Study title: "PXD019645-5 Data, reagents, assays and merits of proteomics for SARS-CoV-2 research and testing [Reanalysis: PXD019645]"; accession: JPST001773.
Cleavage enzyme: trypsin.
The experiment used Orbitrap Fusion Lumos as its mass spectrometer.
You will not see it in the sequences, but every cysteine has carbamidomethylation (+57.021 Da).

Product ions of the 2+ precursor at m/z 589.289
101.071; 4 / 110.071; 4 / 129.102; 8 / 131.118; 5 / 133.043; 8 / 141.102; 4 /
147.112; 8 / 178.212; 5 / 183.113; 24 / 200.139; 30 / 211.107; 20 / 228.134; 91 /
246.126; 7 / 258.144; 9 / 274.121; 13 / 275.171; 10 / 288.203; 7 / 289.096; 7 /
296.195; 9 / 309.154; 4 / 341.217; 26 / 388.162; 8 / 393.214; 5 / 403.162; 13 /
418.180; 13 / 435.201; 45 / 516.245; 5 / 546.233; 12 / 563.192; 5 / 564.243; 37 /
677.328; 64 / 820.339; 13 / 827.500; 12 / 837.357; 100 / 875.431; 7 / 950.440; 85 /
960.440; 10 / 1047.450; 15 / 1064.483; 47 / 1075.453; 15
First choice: INLCLECQK [99%]
Chemical formula: C48H84N14O16S2
Calculated monoisotopic mass: 1176.5631 Da
Explained intensity: 83%
Precursor neutral mass: 1176.563 Da
Order not fixed by the main ion series: none
Ion assignments: imm. Q at 101.071, y1-H2O at 129.102, imm. C(cam) at 133.043, y1 at 147.112, a2 at 200.139, b2-NH3 at 211.107, b2 at 228.134, internal LC-CO at 246.126, y2-NH3 at 258.144, internal LC at 274.121, y2 at 275.171, internal CQ at 289.096, b3 at 341.217, internal NLC at 388.162, internal CLE at 403.162, y3 at 435.201, internal LCLE at 516.245, y4-H2O at 546.233, internal CLEC at 563.192, y4 at 564.243, y5 at 677.328, y6 at 837.357, y7 at 950.440, y8-NH3 at 1047.450, y8 at 1064.483